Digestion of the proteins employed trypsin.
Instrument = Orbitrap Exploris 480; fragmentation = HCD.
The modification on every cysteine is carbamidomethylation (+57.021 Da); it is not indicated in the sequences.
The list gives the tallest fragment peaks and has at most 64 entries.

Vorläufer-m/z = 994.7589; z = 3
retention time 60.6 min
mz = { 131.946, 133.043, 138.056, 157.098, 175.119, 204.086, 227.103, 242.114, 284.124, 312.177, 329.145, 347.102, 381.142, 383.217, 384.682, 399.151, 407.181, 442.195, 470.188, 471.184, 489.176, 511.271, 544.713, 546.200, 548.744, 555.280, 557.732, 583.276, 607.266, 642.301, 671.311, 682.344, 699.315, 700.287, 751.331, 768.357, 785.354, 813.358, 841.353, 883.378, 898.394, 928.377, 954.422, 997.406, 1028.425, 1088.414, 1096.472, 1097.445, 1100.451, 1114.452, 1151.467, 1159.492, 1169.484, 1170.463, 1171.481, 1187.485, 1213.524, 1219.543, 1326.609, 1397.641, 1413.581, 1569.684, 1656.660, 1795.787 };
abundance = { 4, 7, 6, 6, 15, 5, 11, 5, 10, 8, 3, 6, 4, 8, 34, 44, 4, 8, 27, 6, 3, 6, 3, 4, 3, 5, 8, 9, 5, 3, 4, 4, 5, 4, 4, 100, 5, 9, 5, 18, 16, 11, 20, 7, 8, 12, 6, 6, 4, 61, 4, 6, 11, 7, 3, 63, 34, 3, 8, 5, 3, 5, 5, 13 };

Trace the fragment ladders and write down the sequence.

Neutral precursor mass: 2981.255 Da, from m/z 994.7589 at charge 3+.

y series, read from the C-terminus, beginning at water plus a proton (19.018):
y1 175.119: +156.101 = R
y2 312.177: +137.058 = H
y3 383.217: +71.040 = A
y4 511.271: +128.054 = Q
y5 671.311: +160.040 = C(+57.02)
y6 768.357: +97.046 = P
y7 883.378: +115.021 = D
y8 954.422: +71.044 = A
y9 1114.452: +160.030 = C(+57.02)
y10 1213.524: +99.072 = V
y11 1326.609: +113.085 = L/I
y12 1397.641: +71.032 = A
y14 1569.684: +172.043 = tentatively D + G, order unknown
y16 1795.787: +226.103 = tentatively E + P, order unknown
Remainder from the last y ion to MH+: 1186.48 = residues not identified by this step

The b ladder begins at 1.007 (a proton) and is read from the N-terminus:
b ion 242.114: +241.107 = residues not identified by this step
b ion 329.145: +87.031 = S
b ion 489.176: +160.031 = C(+57.02)
b ion 546.200: +57.024 = G
b ion 813.358: +267.158 = residues not identified by this step
b ion 928.377: +115.019 = D
b ion 1088.414: +160.037 = C(+57.02)
b ion 1187.485: +99.071 = V
b ion 1413.581: +226.096 = tentatively E + P, order unknown
b ion 1656.660: +243.079 = tentatively D + Q, or E + N, order unknown

Together the steps give (241.107 Da)SCG(267.158 Da)DCV(226.096 Da)(172.043 Da)ALVCADPCQAHR, with each open stretch written as its mass. Mass does not tell L from I, so L stands for either.

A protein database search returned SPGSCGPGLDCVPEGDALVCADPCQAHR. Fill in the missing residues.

241.107 Da is SPG, whose residues add up to 241.106.
267.158 Da is PGL, whose residues add up to 267.158.
226.096 Da is PE, whose residues add up to 226.095.
172.043 Da is GD, whose residues add up to 172.048.
Total: 2981.252 Da calculated, 2981.255 Da from the precursor.

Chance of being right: 98%
Annotated peaks: y6 = 768.357, b12 = 1187.485, y9 = 1114.452, int. PEGD = 399.151, y6 2+ = 384.682, y10 = 1213.524, int. PEGDA = 470.188, y8 = 954.422, y7 = 883.378, y16 2+ = 898.394, y1 = 175.119, y16 = 1795.787, b11 = 1088.414, int. PE = 227.103, b12-H2O = 1169.484, b10 = 928.377, int. PEG = 284.124, b9 = 813.358, int. PEGDAL = 583.276, y9 2+ = 557.732, y7 2+ = 442.195, y11 = 1326.609, y2 = 312.177, y3 = 383.217, Imm-C(cam) = 133.043, int. CAD = 347.102, a2 = 157.098, y4 = 511.271, a12 = 1159.492, y14 = 1569.684, y15-NH3 2+ = 841.353, y10 2+ = 607.266, b17 = 1656.660, y12 2+ = 699.315, b3 = 242.114, y12 = 1397.641, y14 2+ = 785.354, y5 = 671.311, b6 = 546.200, y6-NH3 = 751.331, b5 = 489.176, b14 = 1413.581, b4 = 329.145